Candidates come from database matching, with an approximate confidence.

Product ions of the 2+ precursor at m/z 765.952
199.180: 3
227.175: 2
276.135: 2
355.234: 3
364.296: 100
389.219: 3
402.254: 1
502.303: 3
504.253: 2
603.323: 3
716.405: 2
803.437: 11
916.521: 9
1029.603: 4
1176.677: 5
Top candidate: LIQFLISLVQSNR [0.99]
Mods: none | Molecular formula: C70H119N19O19 | Matched intensity: 33% | Protein: Heat shock factor protein 1 (HSF1, Q00613) | Position in protein: 189-201 | Precursor neutral mass: 1529.889 Da
Fragment matches: 803.44: y7; 916.52: y8; 1176.68: y10; 1029.60: y9; 603.32: y5; 355.23: b3; 502.30: b4; 199.18: a2; 389.22: int. IQF; 227.18: b2; 504.25: y4; 716.41: y6

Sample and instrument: The material is from Homo sapiens. Sample details: strain: U2OS; treatment: hydroxyurea; time: 24 h; extract: His10-SUMO-2 conjugate purification (denaturing). The peptides come from proteins digested with trypsin. Peptides were fragmented with HCD.